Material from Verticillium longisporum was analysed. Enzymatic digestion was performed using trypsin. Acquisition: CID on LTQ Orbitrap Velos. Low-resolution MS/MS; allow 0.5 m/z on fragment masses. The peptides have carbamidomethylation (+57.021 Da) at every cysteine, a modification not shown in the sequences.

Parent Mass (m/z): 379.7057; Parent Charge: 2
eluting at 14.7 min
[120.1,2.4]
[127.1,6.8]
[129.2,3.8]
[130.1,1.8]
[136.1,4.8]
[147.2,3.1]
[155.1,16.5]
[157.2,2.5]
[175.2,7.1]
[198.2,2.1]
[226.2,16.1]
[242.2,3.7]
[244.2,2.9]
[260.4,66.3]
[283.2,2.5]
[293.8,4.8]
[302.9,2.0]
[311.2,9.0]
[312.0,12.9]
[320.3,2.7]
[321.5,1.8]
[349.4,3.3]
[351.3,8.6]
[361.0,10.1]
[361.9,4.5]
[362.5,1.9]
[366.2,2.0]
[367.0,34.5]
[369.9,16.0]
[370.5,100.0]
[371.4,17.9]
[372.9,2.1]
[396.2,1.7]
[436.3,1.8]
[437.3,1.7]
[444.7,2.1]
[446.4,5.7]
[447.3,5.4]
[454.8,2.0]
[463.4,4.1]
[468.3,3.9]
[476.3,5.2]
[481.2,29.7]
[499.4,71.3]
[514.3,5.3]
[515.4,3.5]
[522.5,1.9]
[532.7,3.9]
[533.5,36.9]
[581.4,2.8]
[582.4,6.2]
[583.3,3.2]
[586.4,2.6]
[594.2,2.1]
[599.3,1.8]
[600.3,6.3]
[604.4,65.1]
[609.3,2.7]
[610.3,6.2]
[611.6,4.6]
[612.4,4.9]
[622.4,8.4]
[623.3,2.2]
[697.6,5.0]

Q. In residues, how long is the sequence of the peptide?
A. Residue count: 8.

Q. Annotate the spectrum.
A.
ion	m/z
y1 +K	147.2
y2 +I	260.4
y5 +GTD	533.5
y6 +A	604.4
y7^2+ +P	351.3
b2 +GP	155.1
b3 +A	226.2
b4 +G	283.2
b6 +TD	499.4
b7 +I	612.4
y1-H2O	129.2
y6-H2O	586.4
b6-H2O	481.2
a2	127.1
a3	198.2
parent-H2O^2+	370.5

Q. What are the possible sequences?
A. GPAGTDIK (confidence 0.99)

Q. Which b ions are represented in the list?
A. b2, b3, b4, b6 and b7.

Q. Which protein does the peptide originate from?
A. rhamnogalacturonan endolyase (BN1708_013672, A0A0G4LN21), residues 306 to 313 (shared; other genes: 4).